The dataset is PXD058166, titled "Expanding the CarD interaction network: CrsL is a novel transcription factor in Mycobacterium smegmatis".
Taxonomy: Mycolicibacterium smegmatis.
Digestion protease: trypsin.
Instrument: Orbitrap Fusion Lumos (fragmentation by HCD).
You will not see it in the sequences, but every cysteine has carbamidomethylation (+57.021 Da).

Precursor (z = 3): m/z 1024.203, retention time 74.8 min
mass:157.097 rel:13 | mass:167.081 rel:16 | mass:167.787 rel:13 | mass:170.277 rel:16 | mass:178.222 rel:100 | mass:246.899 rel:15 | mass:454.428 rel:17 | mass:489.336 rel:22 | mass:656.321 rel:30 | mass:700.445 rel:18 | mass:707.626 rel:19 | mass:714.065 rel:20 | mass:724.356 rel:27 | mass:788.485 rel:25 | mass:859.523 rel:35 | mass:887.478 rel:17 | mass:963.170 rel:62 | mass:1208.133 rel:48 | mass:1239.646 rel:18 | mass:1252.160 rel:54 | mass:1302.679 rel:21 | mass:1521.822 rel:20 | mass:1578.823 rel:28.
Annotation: a2 at 157.097, b2-H2O at 167.081, y4 at 489.336, b7 at 656.321, y7 at 788.485, y8 at 859.523, y23++ at 1208.133, y14 at 1521.822, y15 at 1578.823
Rank 1: PSPSVTSPQVAVNDIGSAEDFLAAIDKTIK (60%)